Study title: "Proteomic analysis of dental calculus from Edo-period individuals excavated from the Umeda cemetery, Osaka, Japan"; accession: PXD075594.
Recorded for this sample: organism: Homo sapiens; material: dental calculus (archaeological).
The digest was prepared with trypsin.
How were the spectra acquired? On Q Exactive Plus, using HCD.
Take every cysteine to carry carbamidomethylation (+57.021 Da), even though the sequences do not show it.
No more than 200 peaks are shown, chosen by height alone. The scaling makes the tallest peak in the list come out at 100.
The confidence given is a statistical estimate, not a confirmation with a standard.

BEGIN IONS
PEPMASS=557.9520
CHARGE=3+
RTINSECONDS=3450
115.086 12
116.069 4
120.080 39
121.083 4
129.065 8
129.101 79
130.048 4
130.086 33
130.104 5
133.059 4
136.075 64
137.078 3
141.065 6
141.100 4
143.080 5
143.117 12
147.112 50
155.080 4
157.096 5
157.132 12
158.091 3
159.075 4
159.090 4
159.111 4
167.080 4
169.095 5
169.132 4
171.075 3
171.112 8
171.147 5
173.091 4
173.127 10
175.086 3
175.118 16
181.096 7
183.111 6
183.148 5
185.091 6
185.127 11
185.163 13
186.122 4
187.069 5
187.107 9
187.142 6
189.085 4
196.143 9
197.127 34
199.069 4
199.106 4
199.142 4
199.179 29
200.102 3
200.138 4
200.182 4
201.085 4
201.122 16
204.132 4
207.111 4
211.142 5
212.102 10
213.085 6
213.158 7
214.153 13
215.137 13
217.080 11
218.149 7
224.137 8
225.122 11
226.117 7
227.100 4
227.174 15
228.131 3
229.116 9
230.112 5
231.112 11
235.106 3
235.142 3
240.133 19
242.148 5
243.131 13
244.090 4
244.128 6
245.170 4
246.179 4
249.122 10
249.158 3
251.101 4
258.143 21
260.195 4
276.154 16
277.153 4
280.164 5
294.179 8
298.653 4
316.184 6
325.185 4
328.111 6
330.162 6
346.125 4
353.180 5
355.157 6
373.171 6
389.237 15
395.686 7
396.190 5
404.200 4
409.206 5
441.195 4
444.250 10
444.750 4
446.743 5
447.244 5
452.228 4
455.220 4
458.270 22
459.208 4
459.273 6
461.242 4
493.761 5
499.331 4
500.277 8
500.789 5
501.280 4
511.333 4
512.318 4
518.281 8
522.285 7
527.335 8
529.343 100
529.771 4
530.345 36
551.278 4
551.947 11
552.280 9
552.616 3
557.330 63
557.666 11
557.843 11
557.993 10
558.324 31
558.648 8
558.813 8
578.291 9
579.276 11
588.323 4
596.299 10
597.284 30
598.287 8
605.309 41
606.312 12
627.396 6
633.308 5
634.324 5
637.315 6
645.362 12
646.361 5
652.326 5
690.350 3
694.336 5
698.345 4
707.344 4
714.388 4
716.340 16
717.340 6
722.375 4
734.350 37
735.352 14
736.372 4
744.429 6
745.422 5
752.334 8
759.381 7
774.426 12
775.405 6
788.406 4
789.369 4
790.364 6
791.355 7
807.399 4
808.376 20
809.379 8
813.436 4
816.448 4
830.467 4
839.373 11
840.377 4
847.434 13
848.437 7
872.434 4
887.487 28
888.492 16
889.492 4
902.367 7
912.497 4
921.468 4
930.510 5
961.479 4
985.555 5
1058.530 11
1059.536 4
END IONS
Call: QLEKDPNLESELEK, 99%
PTMs: none
Chemical formula: C71H118N18O28
Calculated monoisotopic mass: 1670.8363 Da
Mass error: -1.3 ppm
Explained intensity: 31%
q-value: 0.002
Residues the ladder does not order: Q1-L2, E3-D5
Fragment annotation:
- y1-H2O, 129.101
- y1-NH3, 130.086
- y1-H2O+i, 130.104
- y1, 147.112
- a2, 214.153
- b2-H2O, 224.137
- b2-NH3, 225.122
- b2, 242.148
- y2-H2O, 258.143
- y2, 276.154
- b5-H2O^2, 298.653
- PNL internal, 325.185
- ESE-H2O internal, 328.111
- LES internal, 330.162
- ESE internal, 346.125
- b3-H2O, 353.180
- EKD-H2O internal, 355.157
- EKD internal, 373.171
- y3, 389.237
- b7-H2O^2, 404.200
- KDPN internal, 455.220
- LESE internal, 459.208
- y4, 518.281
- y9^2, 529.771
- precursor-H2O^3, 551.947
- precursor-H2O^3+i, 552.280
- precursor-H2O^3+2i, 552.616
- b5-H2O, 596.299
- b5-NH3, 597.284
- b5-NH3+i, 598.287
- y5, 605.309
- y5+i, 606.312
- b6-NH3, 694.336
- y6-H2O, 716.340
- y6-H2O+i, 717.340
- y6, 734.350
- y6+i, 735.352
- b7-H2O, 807.399
- b7-NH3, 808.376
- b7-NH3+i, 809.379
- y7, 847.434
- y7+i, 848.437
- b8-NH3, 921.468
- y8, 961.479
- y9, 1058.530
- y9+i, 1059.536